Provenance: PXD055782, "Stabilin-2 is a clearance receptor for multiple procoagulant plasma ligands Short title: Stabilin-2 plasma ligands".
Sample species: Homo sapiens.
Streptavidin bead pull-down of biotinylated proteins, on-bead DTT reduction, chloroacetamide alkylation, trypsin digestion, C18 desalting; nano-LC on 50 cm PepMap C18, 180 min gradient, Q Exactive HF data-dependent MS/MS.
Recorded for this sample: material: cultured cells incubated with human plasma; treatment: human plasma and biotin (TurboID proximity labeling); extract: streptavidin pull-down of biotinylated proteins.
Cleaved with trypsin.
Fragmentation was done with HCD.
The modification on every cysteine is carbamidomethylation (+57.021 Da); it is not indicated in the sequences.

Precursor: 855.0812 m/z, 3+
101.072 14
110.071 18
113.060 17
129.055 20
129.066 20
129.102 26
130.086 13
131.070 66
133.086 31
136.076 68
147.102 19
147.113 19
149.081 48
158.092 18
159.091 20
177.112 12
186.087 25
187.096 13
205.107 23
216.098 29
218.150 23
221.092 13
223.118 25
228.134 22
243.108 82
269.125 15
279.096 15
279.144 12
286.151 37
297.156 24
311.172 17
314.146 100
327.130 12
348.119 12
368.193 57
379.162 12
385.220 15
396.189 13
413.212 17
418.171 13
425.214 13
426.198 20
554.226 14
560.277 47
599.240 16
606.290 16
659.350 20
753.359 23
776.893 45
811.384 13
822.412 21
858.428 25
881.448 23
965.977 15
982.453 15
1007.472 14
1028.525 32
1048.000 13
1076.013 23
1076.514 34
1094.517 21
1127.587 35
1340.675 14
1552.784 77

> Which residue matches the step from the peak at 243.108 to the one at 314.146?
They sit 71.038 apart, and that matches alanine (A) (residue mass 71.037).

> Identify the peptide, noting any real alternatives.
GANAVGYTNYPDNVVFKFCEVAK (99%)

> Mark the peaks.
  101.072 a2
  129.066 b2
  129.102 y1-H2O
  130.086 y1-NH3
  136.076 immonium Y
  147.113 y1
  158.092 int. AN-CO
  186.087 int. AN
  216.098 int. TN
  218.150 y2
  221.092 int. GY
  228.134 int. AVG
  243.108 b3
  286.151 a4
  314.146 b4
  327.130 int. PDN
  379.162 int. YTN
  385.220 a5
  396.189 b5-NH3
  413.212 b5
  426.198 int. PDNV
  606.290 y5
  753.359 y6
  776.893 y13^2
  858.428 y14^2
  881.448 y7
  965.977 y16^2
  1028.525 y8
  1076.013 y18^2
  1076.514 y18^2 isotope
  1127.587 y9
  1552.784 y13

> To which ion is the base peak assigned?
m/z 314.146 is labelled b4, which refers to the first 4 residues (GANA), charge 1+.

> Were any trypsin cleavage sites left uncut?
1, after K17.

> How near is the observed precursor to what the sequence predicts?
Expected m/z 855.0810; deviation +0.2 ppm.